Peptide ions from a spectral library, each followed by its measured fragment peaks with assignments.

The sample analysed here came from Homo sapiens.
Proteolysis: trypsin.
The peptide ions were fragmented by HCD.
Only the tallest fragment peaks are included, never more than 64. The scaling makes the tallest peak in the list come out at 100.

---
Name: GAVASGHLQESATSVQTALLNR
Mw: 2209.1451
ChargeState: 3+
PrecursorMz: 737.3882
mass_to_charge: [159.077, 159.113, 171.077, 171.113, 173.129, 175.120, 183.113, 185.092, 187.108, 197.129, 201.123, 212.103, 228.135, 230.114, 234.146, 240.099, 242.151, 289.162, 299.172, 347.229, 399.237, 402.245, 510.251, 515.331, 545.769, 586.370, 596.289, 623.336, 630.802, 639.808, 687.417, 693.367, 694.380, 705.840, 723.342, 757.380, 792.357, 797.458, 798.462, 805.401, 815.476, 821.420, 823.425, 861.407, 876.413, 914.550, 915.538, 927.438, 932.449, 934.449, 950.474, 952.456, 954.467, 1001.582, 1019.484, 1037.500, 1090.531, 1102.633, 1108.534, 1118.540, 1191.573, 1260.611, 1278.622, 1279.597]
intensity: [9, 11, 12, 10, 15, 45, 11, 11, 10, 9, 20, 16, 33, 16, 21, 10, 10, 21, 11, 13, 16, 34, 11, 32, 9, 45, 9, 11, 14, 9, 80, 10, 21, 9, 10, 18, 9, 16, 23, 9, 100, 20, 24, 9, 12, 25, 10, 9, 11, 14, 23, 12, 10, 27, 10, 14, 11, 17, 19, 15, 10, 10, 16, 10]
ann: ["internal-AS", "internal-SV-CO", null, "internal-AV", null, "y1", null, null, "internal-SV", null, null, "internal-QT-H2O", "b3", "internal-QT", null, null, "internal-LQ", "y2", "b4", null, "y7-H2O²⁺", "y3", "b11-H2O²⁺", "y4", "b12-H2O²⁺", "y5", "b13-H2O²⁺", null, null, "b14-H2O²⁺", "y6", "b8", null, null, null, null, null, "y7-H2O", "y7-NH3", null, "y7", "b9", null, null, null, "y8", null, null, "b10-H2O", null, "b10", null, null, "y9", "b11-H2O", "b11", "b12-H2O", "y10", "b12", null, "b13-H2O", null, "b14-H2O", "b14-NH3"]
Probability correct: 99%

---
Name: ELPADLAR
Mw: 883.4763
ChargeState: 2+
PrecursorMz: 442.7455
mass_to_charge: [70.066, 72.082, 74.061, 84.045, 84.082, 86.097, 101.072, 102.056, 110.072, 113.071, 120.081, 129.066, 129.103, 130.087, 136.076, 141.066, 141.103, 145.098, 147.113, 155.082, 159.077, 166.062, 173.092, 175.120, 181.108, 182.093, 192.078, 197.129, 209.104, 212.990, 215.140, 218.151, 225.124, 234.145, 242.151, 243.134, 260.198, 276.066, 284.123, 292.141, 320.135, 321.682, 353.184, 359.242, 365.221, 373.281, 377.160, 448.195, 460.243, 474.267, 477.256, 477.759, 502.328, 528.285, 532.779, 533.277, 545.304, 563.223, 642.356, 667.429, 692.264, 745.409, 746.417, 806.354]
intensity: [15, 8, 5, 32, 23, 100, 25, 11, 25, 2, 10, 9, 22, 20, 3, 7, 3, 4, 30, 2, 2, 3, 3, 5, 4, 2, 3, 64, 10, 3, 20, 4, 10, 3, 2, 3, 11, 2, 2, 3, 4, 13, 2, 3, 3, 3, 3, 2, 5, 4, 2, 3, 2, 2, 6, 13, 5, 3, 6, 2, 4, 5, 6, 2]
ann: ["immonium P", null, null, "immonium E-H2O", null, "immonium L/I", null, "a1", null, null, null, null, null, null, null, null, null, null, null, null, null, null, null, "y1", null, null, null, null, null, null, "a2", null, "b2-H2O", null, null, "b2", null, null, "internal-PAD", null, null, "y6²⁺", null, "y3", null, null, null, null, null, "y4", null, null, null, null, null, null, "y5", null, "y6", null, null, null, null, null]
Probability correct: 99%

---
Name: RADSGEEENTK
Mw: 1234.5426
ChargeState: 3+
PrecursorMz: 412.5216
mass_to_charge: [86.097, 102.056, 110.072, 112.088, 128.071, 129.103, 130.051, 130.087, 133.044, 136.062, 141.102, 147.077, 147.113, 152.057, 157.061, 158.092, 169.098, 175.120, 186.124, 187.073, 187.109, 199.109, 200.140, 204.135, 209.106, 227.104, 241.082, 248.161, 249.098, 290.146, 301.190, 317.877, 331.198, 334.187, 335.888, 343.173, 361.813, 362.203, 367.199, 369.704, 390.178, 393.853, 394.213, 394.868, 395.193, 403.192, 404.172, 404.714, 430.204, 430.841, 459.233, 469.215, 487.227, 491.245, 523.227, 534.220, 576.297, 588.271, 602.277, 615.308, 616.275, 620.293, 686.350, 696.275]
intensity: [15, 39, 50, 14, 5, 47, 11, 20, 7, 11, 5, 5, 28, 8, 7, 5, 13, 25, 93, 6, 100, 21, 5, 15, 17, 33, 6, 7, 5, 11, 14, 24, 7, 19, 6, 20, 5, 6, 11, 8, 7, 21, 6, 14, 14, 5, 8, 6, 15, 6, 6, 5, 32, 9, 7, 8, 6, 6, 8, 5, 9, 13, 13, 8]
ann: [null, "immonium E", null, "immonium R-NH3", null, "y1-H2O", null, "y1-NH3", null, null, null, null, "y1", null, null, null, null, null, null, null, null, null, null, null, null, null, null, "y2", null, null, null, null, null, null, null, "b3", null, "y3", null, null, null, null, null, null, null, null, null, null, "b4", null, "a5", "b5-H2O", "b5", "y4", null, null, null, "a6", "y5-H2O", null, "b6", "y5", null, null]
Probability correct: 99%

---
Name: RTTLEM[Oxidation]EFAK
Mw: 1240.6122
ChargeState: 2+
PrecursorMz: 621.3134
mass_to_charge: [86.097, 101.071, 102.056, 110.072, 112.088, 115.087, 120.081, 129.103, 130.087, 143.118, 147.113, 152.057, 157.109, 171.114, 175.120, 200.140, 201.124, 209.106, 213.088, 218.151, 223.156, 226.119, 253.094, 276.167, 277.086, 284.090, 304.161, 308.173, 355.161, 365.220, 374.688, 407.210, 439.210, 472.293, 488.249, 512.234, 513.249, 521.765, 523.330, 546.300, 557.343, 564.271, 580.316, 580.807, 589.315, 601.332, 612.307, 612.804, 649.292, 688.363, 748.364, 777.381, 813.413, 817.406, 819.400, 845.401, 877.412, 960.482, 1003.525, 1024.485, 1031.518, 1042.525, 1067.525, 1095.507]
intensity: [19, 3, 9, 34, 3, 4, 34, 38, 19, 10, 35, 3, 3, 3, 12, 5, 3, 4, 4, 18, 4, 9, 5, 47, 4, 6, 3, 5, 3, 10, 5, 3, 5, 4, 5, 3, 3, 4, 3, 7, 5, 3, 4, 7, 100, 12, 4, 6, 3, 4, 5, 4, 13, 6, 4, 5, 15, 7, 4, 5, 8, 6, 3, 6]
ann: ["immonium L/I", null, "immonium E", null, "immonium R-NH3", null, "immonium F", "y1-H2O", "y1-NH3", null, "y1", null, null, null, null, "y2-H2O", "y2-NH3", null, null, "y2", null, null, null, null, null, null, null, null, null, "y3", "b6²⁺", null, "b7²⁺", "b4", null, null, null, null, null, null, null, null, null, null, "p-CH4SO²⁺", "b5", "p-H2O²⁺", "p-NH3²⁺", null, null, "b6", null, "b7-CH4SO", null, null, null, "b7", "b8-CH4SO", null, "b8", "b9-CH4SO", null, null, null]
Probability correct: 99%